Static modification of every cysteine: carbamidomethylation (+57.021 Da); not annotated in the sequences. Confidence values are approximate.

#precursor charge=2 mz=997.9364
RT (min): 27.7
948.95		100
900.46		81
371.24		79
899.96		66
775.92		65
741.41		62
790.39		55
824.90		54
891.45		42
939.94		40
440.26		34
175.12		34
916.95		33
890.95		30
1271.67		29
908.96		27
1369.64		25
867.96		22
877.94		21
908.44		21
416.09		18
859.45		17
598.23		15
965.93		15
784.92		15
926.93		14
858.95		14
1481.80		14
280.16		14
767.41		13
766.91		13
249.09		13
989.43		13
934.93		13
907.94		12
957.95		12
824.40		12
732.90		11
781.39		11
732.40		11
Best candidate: M(ox)TS(ph)PIGSGSEKSAKS(ph)PVR
Conf.: 0.90
Modifications: oxidation on M1, phosphorylation on S3 and phosphorylation on S15
Formula: C75H133N23O34P2S
Monoisotopic mass: 1993.8581 Da
Error: +0.1 ppm
Explained intensity: 48%
Backbone bonds with an ion: 6 of 17
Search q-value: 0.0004
Order not shown by the fragments: M1-T2, P4-I5, G6-K11, S12-S15, P16-V17
Explained peaks: 948.95 is prec-H3PO4²⁺, 371.24 is y3, 741.41 is y15-H3PO4²⁺, 790.39 is y15²⁺, 824.90 is y16-H3PO4²⁺, 440.26 is y4-H3PO4, 175.12 is y1, 1271.67 is y13-H3PO4, 1369.64 is y13, 416.09 is b3, 965.93 is prec-CH4SO²⁺, 1481.80 is y15-H3PO4, 249.09 is b2, 989.43 is prec-NH3²⁺, 824.40 is y7, 781.39 is y15-H2O²⁺

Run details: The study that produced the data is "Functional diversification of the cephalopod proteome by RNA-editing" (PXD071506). The study covers Homo sapiens and Doryteuthis pealeii. The proteins underwent trypsin digestion. Run on Orbitrap Exploris 480, fragmented with HCD.